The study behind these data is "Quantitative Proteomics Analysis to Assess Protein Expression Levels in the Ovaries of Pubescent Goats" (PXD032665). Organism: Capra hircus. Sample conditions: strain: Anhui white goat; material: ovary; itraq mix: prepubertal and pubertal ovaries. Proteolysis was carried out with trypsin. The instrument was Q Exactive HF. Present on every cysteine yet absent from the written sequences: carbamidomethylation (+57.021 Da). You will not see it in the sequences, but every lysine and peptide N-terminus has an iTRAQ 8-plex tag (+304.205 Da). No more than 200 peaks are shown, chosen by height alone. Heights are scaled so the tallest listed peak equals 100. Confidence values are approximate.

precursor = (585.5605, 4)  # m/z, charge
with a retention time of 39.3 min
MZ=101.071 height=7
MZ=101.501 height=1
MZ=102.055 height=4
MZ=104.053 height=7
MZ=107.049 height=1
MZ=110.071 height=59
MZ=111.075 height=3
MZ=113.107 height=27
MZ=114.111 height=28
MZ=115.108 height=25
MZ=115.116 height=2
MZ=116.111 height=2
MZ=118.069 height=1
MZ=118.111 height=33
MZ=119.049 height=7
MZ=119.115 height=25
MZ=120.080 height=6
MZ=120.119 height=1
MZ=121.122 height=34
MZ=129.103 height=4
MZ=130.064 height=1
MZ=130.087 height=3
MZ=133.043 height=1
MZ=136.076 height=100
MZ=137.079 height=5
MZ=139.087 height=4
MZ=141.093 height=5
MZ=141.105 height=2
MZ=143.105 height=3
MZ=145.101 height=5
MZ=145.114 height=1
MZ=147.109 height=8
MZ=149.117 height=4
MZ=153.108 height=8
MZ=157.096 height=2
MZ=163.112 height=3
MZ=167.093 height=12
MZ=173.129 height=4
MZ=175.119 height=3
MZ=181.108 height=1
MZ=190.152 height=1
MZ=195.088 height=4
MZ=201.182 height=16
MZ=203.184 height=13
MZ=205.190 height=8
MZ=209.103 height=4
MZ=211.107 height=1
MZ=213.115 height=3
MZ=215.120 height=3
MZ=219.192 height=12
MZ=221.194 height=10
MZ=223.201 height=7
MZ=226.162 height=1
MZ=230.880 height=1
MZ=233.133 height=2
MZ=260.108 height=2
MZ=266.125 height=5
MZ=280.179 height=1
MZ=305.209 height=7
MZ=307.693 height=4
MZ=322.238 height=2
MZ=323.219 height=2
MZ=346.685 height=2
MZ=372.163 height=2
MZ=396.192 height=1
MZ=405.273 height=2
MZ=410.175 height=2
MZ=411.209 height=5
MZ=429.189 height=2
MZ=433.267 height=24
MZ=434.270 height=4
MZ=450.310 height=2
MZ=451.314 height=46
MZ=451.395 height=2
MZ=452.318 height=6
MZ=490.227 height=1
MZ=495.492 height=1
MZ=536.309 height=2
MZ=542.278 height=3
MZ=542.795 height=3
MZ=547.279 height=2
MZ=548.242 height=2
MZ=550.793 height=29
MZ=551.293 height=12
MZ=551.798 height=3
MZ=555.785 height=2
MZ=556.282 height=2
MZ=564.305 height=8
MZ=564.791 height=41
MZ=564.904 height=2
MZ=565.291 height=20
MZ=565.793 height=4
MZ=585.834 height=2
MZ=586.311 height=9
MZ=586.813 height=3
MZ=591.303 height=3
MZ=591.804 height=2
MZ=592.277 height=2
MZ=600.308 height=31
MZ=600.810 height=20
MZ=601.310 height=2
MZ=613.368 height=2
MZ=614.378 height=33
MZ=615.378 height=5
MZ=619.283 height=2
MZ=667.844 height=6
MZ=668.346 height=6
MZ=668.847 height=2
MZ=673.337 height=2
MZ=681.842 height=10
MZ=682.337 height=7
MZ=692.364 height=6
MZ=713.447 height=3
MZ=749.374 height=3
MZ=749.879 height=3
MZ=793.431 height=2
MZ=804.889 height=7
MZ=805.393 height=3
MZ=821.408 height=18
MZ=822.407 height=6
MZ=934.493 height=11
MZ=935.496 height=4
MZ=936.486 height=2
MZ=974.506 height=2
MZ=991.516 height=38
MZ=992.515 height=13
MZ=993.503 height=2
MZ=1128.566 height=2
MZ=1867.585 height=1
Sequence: QMQEIGHAYYTVYK
Confidence: secure, 99%
Mods: only the fixed ones
Elemental formula: C93[13C]14H163N25[15N]2O29S
Theoretical neutral mass: 2338.2241 Da
Matched intensity: 74%
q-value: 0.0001
Precursor neutral mass: 2338.213 Da
Order taken from the database: Y10-T11
Peak annotations: 101.07 is immonium Q | 102.06 is immonium E | 104.05 is immonium M | 110.07 is immonium H | 111.08 is immonium H iso1 | 113.11 is reporter ion | 114.11 is reporter ion | 115.11 is reporter ion | 115.12 is reporter ion | 116.11 is reporter ion | 118.11 is reporter ion | 119.12 is reporter ion | 120.12 is reporter ion | 121.12 is reporter ion | 136.08 is immonium Y | 137.08 is immonium Y iso1 | 167.09 is internal GH-CO | 181.11 is internal HA-CO | 195.09 is internal GH | 209.10 is internal HA | 226.16 is y1++ | 260.11 is internal MQ | 266.13 is internal GHA | 305.21 is intact tag | 307.69 is y2++ | 372.16 is internal HAY | 405.27 is a1 | 429.19 is internal GHAY | 433.27 is b1 | 434.27 is b1 iso1 | 451.31 is y1 | 452.32 is y1 iso1 | 536.31 is a2 | 547.28 is b2-NH3 | 555.79 is b7-H2O++ | 556.28 is b7-NH3++ | 564.31 is b2 | 564.79 is b7++ | 565.29 is b7++ iso1 | 565.79 is b7++ iso2 | 591.30 is b8-H2O++ | 591.80 is b8-H2O++ iso1 | 600.31 is b8++ | 600.81 is b8++ iso1 | 601.31 is b8++ iso2 | 614.38 is y2 | 615.38 is y2 iso1 | 673.34 is b9-NH3++ | 681.84 is b9++ | 682.34 is b9++ iso1 | 692.36 is b3 | 713.45 is y3 | 804.89 is b11-H2O++ | 805.39 is b11-H2O++ iso1 | 821.41 is b4 | 822.41 is b4 iso1 | 934.49 is b5 | 935.50 is b5 iso1 | 991.52 is b6 | 992.52 is b6 iso1 | 1128.57 is b7